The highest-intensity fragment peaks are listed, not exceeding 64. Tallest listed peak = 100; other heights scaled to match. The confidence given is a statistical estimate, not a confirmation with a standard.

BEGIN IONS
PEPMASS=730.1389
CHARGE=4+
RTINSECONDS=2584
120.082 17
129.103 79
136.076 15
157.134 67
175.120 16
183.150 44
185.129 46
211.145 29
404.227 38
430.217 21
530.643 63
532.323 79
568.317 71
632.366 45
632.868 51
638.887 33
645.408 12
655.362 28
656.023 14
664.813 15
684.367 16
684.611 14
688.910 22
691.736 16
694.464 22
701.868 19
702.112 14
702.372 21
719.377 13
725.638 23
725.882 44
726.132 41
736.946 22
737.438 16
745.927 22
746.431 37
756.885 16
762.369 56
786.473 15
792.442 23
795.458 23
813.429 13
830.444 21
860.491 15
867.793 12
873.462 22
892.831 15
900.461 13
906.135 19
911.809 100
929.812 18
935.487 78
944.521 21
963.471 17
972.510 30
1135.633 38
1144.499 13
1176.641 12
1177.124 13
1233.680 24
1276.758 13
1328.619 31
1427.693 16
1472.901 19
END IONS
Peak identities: 120.082 [Imm-F]; 157.134 [a(2)]; 175.120 [y(1)]; 185.129 [b(2)]; 404.227 [y(4)]; 530.643 [y(15)(3+)]; 532.323 [y(5)]; 568.317 [y(11)(2+)]; 632.366 [y(12)(2+)]; 632.868 [y(12)(2+) isotope]; 645.408 [y(6)]; 664.813 [b(11)(2+)]; 688.910 [y(13)(2+)]; 691.736 [y(19)(3+)]; 701.868 [y(25)(4+)]; 702.112 [y(25)(4+) isotope]; 725.638 [precursor-H2O(4+)]; 725.882 [precursor-NH3(4+)]; 726.132 [precursor-NH3(4+) isotope]; 745.927 [y(14)(2+)]; 746.431 [y(14)(2+) isotope]; 762.369 [b(13)-H2O(2+)]; 795.458 [y(15)(2+)]; 830.444 [y(22)(3+)]; 860.491 [y(8)]; 873.462 [y(23)(3+)]; 911.809 [y(24)(3+)]; 935.487 [y(25)(3+)]; 1135.633 [y(11)]; 1328.619 [b(11)]; 1427.693 [b(12)]
Peptide call: LADEDWDRVLDVNLKGAFNTIKAASR
How sure: very high
PTMs: none | Elemental formula: C128H205N37O41 | Theoretical neutral mass: 2916.5094 Da | Cleavages seen: 15 of 25 | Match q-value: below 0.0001 | From protein: 3-oxoacyl-[acyl-carrier-protein] reductase (SAMN02745219_01234, A0A1M6EL22) | Neutral mass: 2916.526 Da | Residues the ladder does not order: D5-D7, R8-D11, G16-F18, N19-T20, A23-S25

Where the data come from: Sampled organism(s): Desulfofundulus sp. TPOSR. Enzyme: trypsin. Which instrument and fragmentation? Orbitrap Exploris 480 and HCD.